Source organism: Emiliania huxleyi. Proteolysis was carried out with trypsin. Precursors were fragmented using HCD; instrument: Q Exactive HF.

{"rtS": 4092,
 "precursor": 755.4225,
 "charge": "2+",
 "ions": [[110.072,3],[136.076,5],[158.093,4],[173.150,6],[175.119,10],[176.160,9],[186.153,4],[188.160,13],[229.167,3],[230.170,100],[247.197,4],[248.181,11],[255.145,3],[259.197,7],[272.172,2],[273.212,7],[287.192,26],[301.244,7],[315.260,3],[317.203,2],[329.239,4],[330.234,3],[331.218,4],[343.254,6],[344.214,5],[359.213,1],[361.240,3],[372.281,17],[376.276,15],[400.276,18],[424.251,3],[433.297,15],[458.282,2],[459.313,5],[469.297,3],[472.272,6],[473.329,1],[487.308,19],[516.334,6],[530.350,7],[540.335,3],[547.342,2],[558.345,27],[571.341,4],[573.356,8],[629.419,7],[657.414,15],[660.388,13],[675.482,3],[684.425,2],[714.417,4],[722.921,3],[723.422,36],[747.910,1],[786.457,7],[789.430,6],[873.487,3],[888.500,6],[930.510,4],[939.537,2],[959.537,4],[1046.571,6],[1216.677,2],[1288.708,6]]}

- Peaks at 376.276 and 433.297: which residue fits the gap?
  Gap 57.021: glycine (G), residue mass 57.021.

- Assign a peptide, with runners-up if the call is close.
  [TMT6plex]-GLSAVESGM[Oxidation]GK[TMT6plex], probability 99%

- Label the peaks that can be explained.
  * 376.276 = y1
* 433.297 = y2
* 287.192 = b1
* 400.276 = b2
* 487.308 = b3
* 558.345 = b4
* 657.414 = b5
* 786.457 = b6
* 873.487 = b7
* 930.510 = b8
* 516.334 = y3-CH4SO
* 573.356 = y4-CH4SO
* 660.388 = y5-CH4SO
* 789.430 = y6-CH4SO
* 888.500 = y7-CH4SO
* 959.537 = y8-CH4SO
* 1046.571 = y9-CH4SO
* 469.297 = b3-H2O
* 540.335 = b4-H2O
* 259.197 = a1
* 372.281 = a2
* 459.313 = a3
* 530.350 = a4
* 629.419 = a5
* 723.422 = precursor-CH4SO^2+
* 230.170 = intact tag